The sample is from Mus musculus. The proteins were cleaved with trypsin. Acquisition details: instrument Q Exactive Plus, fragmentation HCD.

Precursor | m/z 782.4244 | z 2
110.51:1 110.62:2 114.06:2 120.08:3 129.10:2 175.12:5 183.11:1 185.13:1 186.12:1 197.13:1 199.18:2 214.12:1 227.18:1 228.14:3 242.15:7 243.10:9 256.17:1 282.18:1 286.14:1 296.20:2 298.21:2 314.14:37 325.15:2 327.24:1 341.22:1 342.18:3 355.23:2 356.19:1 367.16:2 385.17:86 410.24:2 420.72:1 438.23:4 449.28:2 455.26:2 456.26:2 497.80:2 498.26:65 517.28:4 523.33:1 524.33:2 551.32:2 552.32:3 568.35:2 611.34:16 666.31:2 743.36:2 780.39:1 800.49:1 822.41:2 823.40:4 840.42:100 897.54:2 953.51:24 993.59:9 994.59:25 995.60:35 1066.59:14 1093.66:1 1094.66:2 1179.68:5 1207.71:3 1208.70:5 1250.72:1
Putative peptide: (+42.01)-AEAALLLPPEAAAER
Conf.: 99%
Modifications: acetylation on the N-terminus
Elemental formula: C69H114N18O23
Intensity explained: 73%
Backbone bonds with an ion: 10 of 14
From protein: Conserved oligomeric Golgi complex subunit 3 (Cog3, E9QL65)
Taxon: Mus musculus
Precursor neutral mass: 1562.834 Da
Peak annotations:
840.42,y8
385.17,b4
498.26,b5
314.14,b3
953.51,y9
611.34,b6
1066.59,y10
243.10,b2
1179.68,y11
175.12,y1
517.28,y5
823.40,y8-17
743.36,y7
199.18,internal LL-28
298.21,internal ALL
367.16,b4-18
114.06,b1
822.41,y8-18
420.72,y8^2+
286.14,a3
256.17,internal AAL
185.13,internal AL
214.12,internal AAA
1250.72,y12
227.18,internal LL
Probably mixed in: GALINVPPPFLGLPR (2+), giving b3 242.15, b4 355.23, b6 568.35, y9 993.59